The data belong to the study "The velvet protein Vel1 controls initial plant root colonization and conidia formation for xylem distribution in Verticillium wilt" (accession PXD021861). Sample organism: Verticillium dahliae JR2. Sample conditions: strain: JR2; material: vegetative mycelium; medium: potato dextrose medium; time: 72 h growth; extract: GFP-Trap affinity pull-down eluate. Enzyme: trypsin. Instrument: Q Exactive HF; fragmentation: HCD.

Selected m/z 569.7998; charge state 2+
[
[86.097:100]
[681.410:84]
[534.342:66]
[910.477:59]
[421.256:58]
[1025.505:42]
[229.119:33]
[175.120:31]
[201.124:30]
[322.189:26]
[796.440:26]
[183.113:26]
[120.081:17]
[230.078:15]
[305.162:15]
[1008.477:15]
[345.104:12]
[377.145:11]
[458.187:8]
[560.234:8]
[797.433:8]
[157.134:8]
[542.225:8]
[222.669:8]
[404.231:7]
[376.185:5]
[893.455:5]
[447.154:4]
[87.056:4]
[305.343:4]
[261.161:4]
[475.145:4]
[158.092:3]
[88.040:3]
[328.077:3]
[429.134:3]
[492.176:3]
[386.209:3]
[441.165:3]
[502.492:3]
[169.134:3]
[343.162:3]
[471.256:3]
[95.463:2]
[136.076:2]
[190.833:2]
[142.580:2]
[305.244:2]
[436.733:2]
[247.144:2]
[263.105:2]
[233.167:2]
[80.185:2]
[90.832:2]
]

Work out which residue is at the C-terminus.
That is arginine (R).

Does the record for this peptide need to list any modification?
Nope.

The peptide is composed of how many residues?
Residues: 9.

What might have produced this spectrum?
LDNDFIVFR
Reliability: very strong

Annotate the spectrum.
175.120: y1
322.189: y2
421.256: y3
534.342: y4
681.410: y5
796.440: y6
910.477: y7
1025.505: y8
229.119: b2
343.162: b3
458.187: b4
158.092: y1-NH3
305.162: y2-NH3
404.231: y3-NH3
893.455: y7-NH3
1008.477: y8-NH3
441.165: b4-NH3
201.124: a2
230.078: int DN
233.167: int FI-CO
247.144: int VF
261.161: int FI
263.105: int DF
345.104: int DND
376.185: int DFI
377.145: int NDF
492.176: int DNDF
86.097: imm. L/I
87.056: imm. N
88.040: imm. D
120.081: imm. F

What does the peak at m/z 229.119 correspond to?
The m/z 229.119 peak is b2, meaning the first 2 residues (LD), charge 1+.